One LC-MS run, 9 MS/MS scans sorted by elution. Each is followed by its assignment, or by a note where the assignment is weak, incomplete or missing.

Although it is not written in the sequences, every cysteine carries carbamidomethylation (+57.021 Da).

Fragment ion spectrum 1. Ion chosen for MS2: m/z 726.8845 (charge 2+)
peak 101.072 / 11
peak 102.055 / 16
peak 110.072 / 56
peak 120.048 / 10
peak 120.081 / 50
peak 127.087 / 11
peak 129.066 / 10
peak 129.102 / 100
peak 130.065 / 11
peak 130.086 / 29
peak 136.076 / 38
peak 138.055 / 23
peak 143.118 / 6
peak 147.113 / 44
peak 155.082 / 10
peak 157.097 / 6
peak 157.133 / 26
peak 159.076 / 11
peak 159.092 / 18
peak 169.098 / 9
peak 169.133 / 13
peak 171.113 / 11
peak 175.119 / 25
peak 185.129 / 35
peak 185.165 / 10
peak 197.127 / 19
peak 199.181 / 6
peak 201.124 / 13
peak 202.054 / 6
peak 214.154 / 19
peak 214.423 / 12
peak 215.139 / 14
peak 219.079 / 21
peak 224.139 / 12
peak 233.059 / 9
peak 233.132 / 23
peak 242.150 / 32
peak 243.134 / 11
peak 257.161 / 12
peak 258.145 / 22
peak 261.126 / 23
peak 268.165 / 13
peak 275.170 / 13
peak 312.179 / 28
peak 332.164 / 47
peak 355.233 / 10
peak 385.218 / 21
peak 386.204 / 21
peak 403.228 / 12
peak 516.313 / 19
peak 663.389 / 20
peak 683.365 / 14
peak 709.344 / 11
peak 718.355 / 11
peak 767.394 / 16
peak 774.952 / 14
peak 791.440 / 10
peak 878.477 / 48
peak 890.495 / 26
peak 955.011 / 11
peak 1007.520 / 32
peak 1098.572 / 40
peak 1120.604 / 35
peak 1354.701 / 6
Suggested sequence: IAM[Oxidation]LESQFLQQK picked at isotope +1, 0.99
Modifications: oxidation on M3
Calculated mass: 1450.7490 Da
Cleavages seen: 10 of 11
From protein: Protein kinase domain-containing protein (DPMN_067471, A0A9D4BTK8)
Residues: 1066-1077
Explained peaks:
mz,ion
101.072,immonium Q
102.055,immonium E
120.081,immonium F
129.102,y1-H2O
130.086,y1-NH3
147.113,y1
157.133,a2
185.129,b2
257.161,y2-H2O
258.145,y2-NH3
268.165,b3-CH4SO
275.170,y2
332.164,b3
385.218,y3-H2O
386.204,y3-NH3
403.228,y3
516.313,y4
663.389,y5
791.440,y6
878.477,y7
1007.520,y8
1120.604,y9

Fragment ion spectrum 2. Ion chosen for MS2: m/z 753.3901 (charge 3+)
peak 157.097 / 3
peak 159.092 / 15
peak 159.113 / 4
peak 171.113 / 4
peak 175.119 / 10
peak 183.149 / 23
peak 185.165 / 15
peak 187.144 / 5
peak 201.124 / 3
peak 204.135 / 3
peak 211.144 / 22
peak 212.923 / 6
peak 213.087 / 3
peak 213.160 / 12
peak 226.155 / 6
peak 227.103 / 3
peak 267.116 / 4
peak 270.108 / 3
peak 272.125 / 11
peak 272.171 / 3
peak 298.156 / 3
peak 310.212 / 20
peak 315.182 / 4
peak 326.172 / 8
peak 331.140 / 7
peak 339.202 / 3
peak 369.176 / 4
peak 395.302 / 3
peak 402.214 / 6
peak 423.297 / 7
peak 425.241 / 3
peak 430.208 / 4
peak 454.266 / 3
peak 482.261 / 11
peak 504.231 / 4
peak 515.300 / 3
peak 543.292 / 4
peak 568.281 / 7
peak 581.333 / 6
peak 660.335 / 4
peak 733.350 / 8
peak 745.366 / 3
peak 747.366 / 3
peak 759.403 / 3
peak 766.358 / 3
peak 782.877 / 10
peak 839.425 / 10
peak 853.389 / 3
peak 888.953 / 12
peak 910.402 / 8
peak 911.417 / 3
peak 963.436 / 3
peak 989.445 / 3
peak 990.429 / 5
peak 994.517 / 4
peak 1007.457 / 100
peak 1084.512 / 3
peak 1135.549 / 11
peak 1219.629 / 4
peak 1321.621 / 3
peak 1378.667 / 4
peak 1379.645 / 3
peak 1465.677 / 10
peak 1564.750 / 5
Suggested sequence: no confident match

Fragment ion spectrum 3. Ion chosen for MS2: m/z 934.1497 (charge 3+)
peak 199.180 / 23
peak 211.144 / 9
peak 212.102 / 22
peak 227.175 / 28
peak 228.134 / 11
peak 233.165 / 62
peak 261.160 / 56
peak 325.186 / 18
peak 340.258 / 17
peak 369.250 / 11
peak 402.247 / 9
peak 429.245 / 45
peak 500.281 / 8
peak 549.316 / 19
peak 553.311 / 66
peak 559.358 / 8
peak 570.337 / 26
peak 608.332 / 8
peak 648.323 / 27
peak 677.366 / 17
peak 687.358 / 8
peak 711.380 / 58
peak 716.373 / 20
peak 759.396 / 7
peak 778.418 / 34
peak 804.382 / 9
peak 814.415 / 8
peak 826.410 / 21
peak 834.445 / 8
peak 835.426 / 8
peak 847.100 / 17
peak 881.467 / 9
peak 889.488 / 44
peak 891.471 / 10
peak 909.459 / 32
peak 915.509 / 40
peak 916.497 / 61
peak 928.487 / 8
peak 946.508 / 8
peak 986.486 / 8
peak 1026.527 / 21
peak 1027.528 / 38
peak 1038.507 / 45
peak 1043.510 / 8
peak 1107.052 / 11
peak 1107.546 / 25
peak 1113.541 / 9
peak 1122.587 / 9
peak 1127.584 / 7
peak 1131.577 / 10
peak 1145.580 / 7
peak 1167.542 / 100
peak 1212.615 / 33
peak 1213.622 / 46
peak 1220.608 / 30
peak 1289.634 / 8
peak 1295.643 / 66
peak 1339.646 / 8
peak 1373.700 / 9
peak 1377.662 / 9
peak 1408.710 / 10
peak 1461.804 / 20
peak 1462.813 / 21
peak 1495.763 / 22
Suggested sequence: LFVGGIKDQSTSASIKEEMTQFGAVR picked at isotope +1, 0.90
Modifications: none
Calculated mass: 2798.4273 Da
Cleavages seen: 13 of 25
Explained peaks:
mz,ion
228.134,internal GGI
233.165,a2
261.160,b2
402.247,y4
549.316,y5
608.332,b12-H2O++
648.323,y11++
677.366,y6
687.358,b14-H2O++
778.418,y7
847.100,y24+++
881.467,b17++
909.459,y8
1038.507,y9
1107.052,y20++
1107.546,y20++ iso1
1167.542,y10
1220.608,y23++
1295.643,y11
1373.700,b14-H2O
1408.710,y12
1495.763,y13

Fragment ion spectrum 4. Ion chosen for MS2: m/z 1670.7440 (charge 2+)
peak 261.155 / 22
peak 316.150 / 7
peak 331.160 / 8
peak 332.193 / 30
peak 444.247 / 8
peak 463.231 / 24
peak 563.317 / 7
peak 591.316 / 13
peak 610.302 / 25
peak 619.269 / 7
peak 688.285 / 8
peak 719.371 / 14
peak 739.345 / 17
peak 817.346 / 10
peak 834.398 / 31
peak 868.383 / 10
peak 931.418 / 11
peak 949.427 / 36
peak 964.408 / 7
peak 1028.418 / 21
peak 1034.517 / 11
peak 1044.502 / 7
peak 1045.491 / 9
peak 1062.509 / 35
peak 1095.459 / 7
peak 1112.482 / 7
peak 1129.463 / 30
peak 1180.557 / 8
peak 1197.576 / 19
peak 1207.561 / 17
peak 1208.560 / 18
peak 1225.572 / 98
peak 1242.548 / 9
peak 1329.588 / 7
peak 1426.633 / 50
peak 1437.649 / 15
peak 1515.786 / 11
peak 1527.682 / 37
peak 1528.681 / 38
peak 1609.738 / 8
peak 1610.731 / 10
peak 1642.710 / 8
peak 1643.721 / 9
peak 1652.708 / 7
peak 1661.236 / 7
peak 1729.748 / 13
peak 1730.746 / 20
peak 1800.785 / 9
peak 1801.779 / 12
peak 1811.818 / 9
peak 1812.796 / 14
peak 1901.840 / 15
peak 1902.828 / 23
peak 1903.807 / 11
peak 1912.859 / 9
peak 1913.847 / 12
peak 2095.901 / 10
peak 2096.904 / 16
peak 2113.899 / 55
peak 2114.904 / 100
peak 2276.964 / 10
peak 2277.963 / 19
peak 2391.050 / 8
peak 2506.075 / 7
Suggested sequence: KSDLFQDDLYPDTASDTPSLTCEEFMAGGK picked at isotope +2, 0.99
Modifications: only the fixed ones
Calculated mass: 3337.4643 Da
Cleavages seen: 24 of 29
From protein: Coronin (DPMN_178952, A0A9D4EDQ1)
Residues: 353-382
Explained peaks:
mz,ion
261.155,y3
316.150,internal SDL
331.160,b3
332.193,y4
444.247,b4
463.231,y5
563.317,a5
591.316,b5
610.302,y6
719.371,b6
739.345,y7
834.398,b7
868.383,y8
931.418,b8-H2O
949.427,b8
1028.418,y9
1034.517,a9
1044.502,b9-H2O
1045.491,b9-NH3
1062.509,b9
1129.463,y10
1197.576,a10
1207.561,b10-H2O
1208.560,b10-NH3
1225.572,b10
1242.548,y11
1329.588,y12
1426.633,y13
1437.649,b12
1527.682,y14
1528.681,y14 iso1
1609.738,b14
1610.731,b14 iso1
1642.710,y15
1643.721,y15 iso1
1661.236,precursor-NH3++
1729.748,y16
1730.746,y16 iso1
1800.785,y17
1801.779,y17 iso1
1901.840,y18
1902.828,y18 iso1
1912.859,b17
1913.847,b17 iso1
2095.901,y20-H2O
2096.904,y20-H2O iso1
2113.899,y20
2114.904,y20 iso1
2276.964,y21
2277.963,y21 iso1

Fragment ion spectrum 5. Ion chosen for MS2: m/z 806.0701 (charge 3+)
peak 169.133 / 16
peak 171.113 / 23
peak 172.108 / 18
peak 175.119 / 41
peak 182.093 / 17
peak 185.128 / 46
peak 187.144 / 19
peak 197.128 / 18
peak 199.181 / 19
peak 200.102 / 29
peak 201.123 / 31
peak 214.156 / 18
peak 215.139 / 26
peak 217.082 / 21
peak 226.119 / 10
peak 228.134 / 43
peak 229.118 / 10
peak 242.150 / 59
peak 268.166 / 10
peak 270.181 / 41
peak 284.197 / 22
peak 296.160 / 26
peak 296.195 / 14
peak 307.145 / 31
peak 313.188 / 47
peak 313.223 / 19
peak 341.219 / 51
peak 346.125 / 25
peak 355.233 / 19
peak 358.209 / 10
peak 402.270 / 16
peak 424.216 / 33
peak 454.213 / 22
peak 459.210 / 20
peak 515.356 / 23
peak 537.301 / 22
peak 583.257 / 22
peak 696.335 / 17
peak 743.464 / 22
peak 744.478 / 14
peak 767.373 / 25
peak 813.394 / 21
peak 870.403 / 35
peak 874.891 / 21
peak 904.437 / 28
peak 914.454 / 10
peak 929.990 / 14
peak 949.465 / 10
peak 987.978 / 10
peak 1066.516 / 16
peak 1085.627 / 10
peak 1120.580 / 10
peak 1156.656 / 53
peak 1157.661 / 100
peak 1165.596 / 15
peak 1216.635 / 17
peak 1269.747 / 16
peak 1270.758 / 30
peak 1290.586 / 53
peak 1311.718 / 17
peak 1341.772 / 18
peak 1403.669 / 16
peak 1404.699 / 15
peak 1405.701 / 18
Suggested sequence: QALQLITDELGDVDHAIEFCK picked at isotope +1, 0.98
Modifications: only the fixed ones
Calculated mass: 2414.1788 Da
Cleavages seen: 12 of 20
From protein: Vacuolar protein sorting-associated protein 41 homolog (DPMN_060078, A0A9D4C4Y4)
Residues: 688-708
Explained peaks:
mz,ion
172.108,a2
182.093,b2-H2O
200.102,b2
296.160,b3-NH3
307.145,y2
313.188,b3
346.125,internal TDE
355.233,internal LQL
424.216,b4-NH3
454.213,y3
459.210,internal ITDE
537.301,b5-NH3
583.257,y4
696.335,y5
767.373,y6
874.891,y15++
904.437,y7
987.978,y17++
1165.596,b11-NH3
1290.586,y11
1403.669,y12

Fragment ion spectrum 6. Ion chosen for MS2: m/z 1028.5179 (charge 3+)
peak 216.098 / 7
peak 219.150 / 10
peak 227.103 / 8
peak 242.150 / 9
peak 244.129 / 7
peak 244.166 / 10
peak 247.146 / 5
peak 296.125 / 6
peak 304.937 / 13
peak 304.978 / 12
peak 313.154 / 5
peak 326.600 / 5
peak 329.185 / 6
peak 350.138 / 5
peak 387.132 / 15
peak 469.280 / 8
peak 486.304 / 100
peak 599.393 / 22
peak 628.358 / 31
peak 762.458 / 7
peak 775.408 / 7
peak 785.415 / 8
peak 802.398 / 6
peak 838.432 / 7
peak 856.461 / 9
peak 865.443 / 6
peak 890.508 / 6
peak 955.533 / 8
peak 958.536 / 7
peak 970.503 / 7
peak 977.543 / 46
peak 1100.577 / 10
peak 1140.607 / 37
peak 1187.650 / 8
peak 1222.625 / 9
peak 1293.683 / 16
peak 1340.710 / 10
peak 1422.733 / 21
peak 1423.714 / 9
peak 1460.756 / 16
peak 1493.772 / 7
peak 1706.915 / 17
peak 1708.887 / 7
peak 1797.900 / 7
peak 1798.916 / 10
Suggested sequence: AGIQSSQLAVSLEPECASLYSQYLPLTR picked at isotope +2, 0.90
Modifications: only the fixed ones
Calculated mass: 3080.5489 Da
Cleavages seen: 12 of 27
From protein: Uncharacterized protein (DPMN_176534, A0A9D4E731)
Residues: 176-203
Explained peaks:
mz,ion
216.098,internal QS
227.103,internal EP
242.150,b3
387.132,internal PEC
469.280,y4-NH3
486.304,y4
599.393,y5
762.458,y6
785.415,b8
838.432,b9-H2O
856.461,b9
890.508,y7
955.533,b10
977.543,y8
1140.607,y9
1340.710,y11
1493.772,b15-NH3
1797.900,y15
1798.916,y15 iso1

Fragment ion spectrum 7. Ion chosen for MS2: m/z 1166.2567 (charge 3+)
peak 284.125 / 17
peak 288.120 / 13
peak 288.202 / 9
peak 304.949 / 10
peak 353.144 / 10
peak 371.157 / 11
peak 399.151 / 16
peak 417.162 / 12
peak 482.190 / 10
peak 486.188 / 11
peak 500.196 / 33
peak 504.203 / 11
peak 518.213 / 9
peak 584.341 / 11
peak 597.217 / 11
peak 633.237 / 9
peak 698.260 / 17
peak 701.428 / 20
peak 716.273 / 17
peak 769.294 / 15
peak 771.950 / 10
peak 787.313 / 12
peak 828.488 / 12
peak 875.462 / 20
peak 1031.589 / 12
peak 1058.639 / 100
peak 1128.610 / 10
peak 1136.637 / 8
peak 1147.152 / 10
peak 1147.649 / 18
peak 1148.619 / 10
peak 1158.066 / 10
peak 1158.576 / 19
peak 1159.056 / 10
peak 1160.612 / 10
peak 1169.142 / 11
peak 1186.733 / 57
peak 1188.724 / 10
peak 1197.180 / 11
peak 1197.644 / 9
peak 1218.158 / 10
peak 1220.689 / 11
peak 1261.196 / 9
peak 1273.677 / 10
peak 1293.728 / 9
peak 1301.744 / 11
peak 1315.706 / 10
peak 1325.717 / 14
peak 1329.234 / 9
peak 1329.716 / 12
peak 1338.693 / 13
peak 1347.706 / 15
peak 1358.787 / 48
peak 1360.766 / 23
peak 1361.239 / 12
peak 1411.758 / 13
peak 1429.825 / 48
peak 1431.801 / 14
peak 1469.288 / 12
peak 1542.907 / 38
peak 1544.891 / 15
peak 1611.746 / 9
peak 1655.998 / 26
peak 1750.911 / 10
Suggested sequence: ETADTDTAEQVM[Oxidation]QSFK[Carbamyl]ILAGDKPFITAQILR, 0.25
Explained peaks:
mz,ion
284.125,b3-H2O
288.120,internal TAD
288.202,y2
399.151,b4-H2O
417.162,b4
500.196,b5-H2O
518.213,b5
633.237,b6
701.428,y6
716.273,b7-H2O
771.950,y14++
787.313,b8-H2O
828.488,y15++
1058.639,y9
1186.733,y10
1218.158,y21++
1273.677,y22-NH3++
1301.744,y11
1358.787,y12
1429.825,y13
1542.907,y14
1655.998,y15

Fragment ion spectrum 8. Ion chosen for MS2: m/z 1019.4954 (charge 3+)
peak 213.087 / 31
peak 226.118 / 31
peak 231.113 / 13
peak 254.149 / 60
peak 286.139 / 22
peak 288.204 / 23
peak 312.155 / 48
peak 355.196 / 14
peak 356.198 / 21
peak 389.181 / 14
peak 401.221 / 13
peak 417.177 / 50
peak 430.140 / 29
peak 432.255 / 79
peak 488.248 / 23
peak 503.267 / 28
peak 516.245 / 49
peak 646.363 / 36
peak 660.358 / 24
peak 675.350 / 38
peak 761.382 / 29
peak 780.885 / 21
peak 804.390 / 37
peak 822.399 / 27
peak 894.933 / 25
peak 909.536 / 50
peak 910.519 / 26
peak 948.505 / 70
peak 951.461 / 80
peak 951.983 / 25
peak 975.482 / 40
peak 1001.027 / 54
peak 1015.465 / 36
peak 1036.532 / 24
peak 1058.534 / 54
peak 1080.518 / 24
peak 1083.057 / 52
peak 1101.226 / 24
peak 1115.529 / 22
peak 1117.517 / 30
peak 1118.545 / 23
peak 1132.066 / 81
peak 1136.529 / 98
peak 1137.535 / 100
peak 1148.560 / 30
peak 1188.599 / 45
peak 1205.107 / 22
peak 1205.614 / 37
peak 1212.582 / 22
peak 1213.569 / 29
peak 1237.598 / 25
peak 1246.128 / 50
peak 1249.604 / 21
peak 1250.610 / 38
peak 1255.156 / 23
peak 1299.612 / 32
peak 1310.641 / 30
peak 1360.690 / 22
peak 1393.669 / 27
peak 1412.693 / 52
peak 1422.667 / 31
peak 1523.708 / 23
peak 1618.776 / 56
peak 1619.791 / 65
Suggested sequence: MGFPDVIMPGDVRNDIYVTIIEGNFSR picked at isotope +1, 0.85
Modifications: none
Calculated mass: 3054.4943 Da
Cleavages seen: 8 of 26
From protein: Dedicator of cytokinesis 1 (DPMN_068051, A0A9D3Z0D1)
Residues: 111-137
Explained peaks:
mz,ion
804.390,y7-H2O
822.399,y7
948.505,y16++
975.482,y26+++
1036.532,y9
1083.057,y19++
1148.560,y20++
1205.107,y21++
1205.614,y21++ iso1
1246.128,y22-NH3++
1360.690,y24++

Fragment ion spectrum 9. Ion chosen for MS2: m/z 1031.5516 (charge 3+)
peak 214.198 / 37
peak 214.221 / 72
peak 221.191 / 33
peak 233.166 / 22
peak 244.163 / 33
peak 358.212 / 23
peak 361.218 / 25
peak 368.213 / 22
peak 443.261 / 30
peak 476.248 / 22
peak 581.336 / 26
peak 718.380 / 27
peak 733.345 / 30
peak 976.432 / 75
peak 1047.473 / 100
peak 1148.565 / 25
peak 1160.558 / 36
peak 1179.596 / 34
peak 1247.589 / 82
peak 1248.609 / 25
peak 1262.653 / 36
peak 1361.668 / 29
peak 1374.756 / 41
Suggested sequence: AVELDYLKSELIPLFISLAQDEQDSVR picked at isotope +1, 0.90
Modifications: none
Calculated mass: 3090.6125 Da
Cleavages seen: 8 of 26
From protein: Phosphatase PP2A regulatory subunit A/Splicing factor 3B subunit 1-like HEAT repeat domain-containing protein (DPMN_058194, A0A9D4C1Q3)
Residues: 237-263
Explained peaks:
mz,ion
358.212,internal PLF
361.218,y3
476.248,y4
733.345,y6
976.432,y8
1047.473,y9
1160.558,y10
1247.589,y11
1374.756,b12

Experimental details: Species of origin: Dreissena polymorpha. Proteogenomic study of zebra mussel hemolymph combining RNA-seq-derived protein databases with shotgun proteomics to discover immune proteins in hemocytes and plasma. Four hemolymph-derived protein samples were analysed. The protein sample was treated with trypsin for digestion. The mass spectrometer used for acquisition was Q Exactive.